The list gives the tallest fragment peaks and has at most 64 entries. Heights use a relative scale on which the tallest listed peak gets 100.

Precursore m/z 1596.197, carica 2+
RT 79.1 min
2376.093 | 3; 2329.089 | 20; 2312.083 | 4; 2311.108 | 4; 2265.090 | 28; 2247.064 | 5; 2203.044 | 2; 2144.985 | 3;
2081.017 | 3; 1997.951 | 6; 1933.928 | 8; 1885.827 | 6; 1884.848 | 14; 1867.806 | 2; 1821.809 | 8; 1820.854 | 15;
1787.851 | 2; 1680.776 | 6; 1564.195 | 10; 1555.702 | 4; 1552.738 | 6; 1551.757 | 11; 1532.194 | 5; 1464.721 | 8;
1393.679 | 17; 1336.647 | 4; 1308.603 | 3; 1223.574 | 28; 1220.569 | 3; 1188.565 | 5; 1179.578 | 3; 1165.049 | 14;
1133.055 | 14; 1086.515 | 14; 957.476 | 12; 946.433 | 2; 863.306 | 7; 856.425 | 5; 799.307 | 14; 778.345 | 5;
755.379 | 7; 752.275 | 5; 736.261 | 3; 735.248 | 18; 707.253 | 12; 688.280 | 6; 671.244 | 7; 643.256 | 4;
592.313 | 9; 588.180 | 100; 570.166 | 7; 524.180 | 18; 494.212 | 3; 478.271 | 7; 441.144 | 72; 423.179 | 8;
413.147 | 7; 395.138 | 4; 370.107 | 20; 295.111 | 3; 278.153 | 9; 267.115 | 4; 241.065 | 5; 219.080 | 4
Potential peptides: {"C[+39.9949]PESMFQPSFLGM[+15.9949]ESAGIHETTYNSIMK": "75%", "none of these": "25%"}
Assignments: 219.080 SM internal; 241.065 b2; 278.153 y2; 370.107 b3; 478.271 y4; 570.166 b5-H2O; 588.180 b5; 592.313 y5; 707.253 a6; 735.248 b6; 755.379 y6; 856.425 y7; 863.306 b7; 957.476 y8; 1086.515 y9; 1133.055 y21-CH4SO++; 1165.049 y21++; 1220.569 y22-NH3++; 1223.574 y10; 1336.647 y11; 1393.679 y12; 1464.721 y13; 1551.757 y14; 1564.195 p-CH4SO++; 1820.854 y17-CH4SO; 1867.806 y17-NH3; 1884.848 y17; 1933.928 y18-CH4SO; 1997.951 y18; 2081.017 y19-CH4SO; 2144.985 y19; 2265.090 y21-CH4SO; 2329.089 y21

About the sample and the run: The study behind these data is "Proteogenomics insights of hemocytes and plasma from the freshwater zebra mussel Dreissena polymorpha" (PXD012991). Organism: Dreissena polymorpha. Enzyme used for proteolysis: trypsin. Instrument | Q Exactive.